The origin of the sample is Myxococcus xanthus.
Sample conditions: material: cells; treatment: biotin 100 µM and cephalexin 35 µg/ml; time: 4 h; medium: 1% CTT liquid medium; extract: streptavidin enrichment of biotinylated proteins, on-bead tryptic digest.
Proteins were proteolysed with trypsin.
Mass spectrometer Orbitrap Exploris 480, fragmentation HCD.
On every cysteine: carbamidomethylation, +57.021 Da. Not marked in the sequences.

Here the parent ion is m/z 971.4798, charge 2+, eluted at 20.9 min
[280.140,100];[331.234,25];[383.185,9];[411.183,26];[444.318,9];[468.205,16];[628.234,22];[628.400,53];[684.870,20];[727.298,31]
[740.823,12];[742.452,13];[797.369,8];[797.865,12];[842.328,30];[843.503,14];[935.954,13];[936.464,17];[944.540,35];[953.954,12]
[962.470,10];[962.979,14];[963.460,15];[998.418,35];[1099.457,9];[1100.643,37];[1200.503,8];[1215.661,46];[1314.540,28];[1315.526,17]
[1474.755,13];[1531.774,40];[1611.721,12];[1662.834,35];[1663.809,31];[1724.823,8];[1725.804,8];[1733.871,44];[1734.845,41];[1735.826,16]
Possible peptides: {"AHAMGCVDGVTTNPSLLAK": "99%"}
Calculated monoisotopic mass: 1940.9448 Da | Precursor mass error: +0.1 ppm | Cleavages seen: 15 of 18 | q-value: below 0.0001 | Neutral mass: 1940.945 Da | Order taken from the database: G9-V10, P14-S15, A18-K19
Peak identities:
m/z 331.234: y(3)
m/z 444.318: y(4)
m/z 628.400: y(6)
m/z 742.452: y(7)
m/z 843.503: y(8)
m/z 944.540: y(9)
m/z 1100.643: y(11)
m/z 1215.661: y(12)
m/z 1474.755: y(14)
m/z 1531.774: y(15)
m/z 1662.834: y(16)
m/z 1733.871: y(17)
m/z 935.954: y(18)^2
m/z 280.140: b(3)
m/z 411.183: b(4)
m/z 468.205: b(5)
m/z 628.234: b(6)
m/z 727.298: b(7)
m/z 842.328: b(8)
m/z 998.418: b(10)
m/z 1099.457: b(11)
m/z 1200.503: b(12)
m/z 1314.540: b(13)
m/z 1611.721: b(16)
m/z 1724.823: b(17)
m/z 740.823: b(15)-18^2
m/z 797.369: b(16)-18^2
m/z 797.865: b(16)-17^2
m/z 383.185: a(4)
m/z 962.470: parent-18^2
m/z 962.979: parent-17^2
m/z 936.464: y(18)^2+i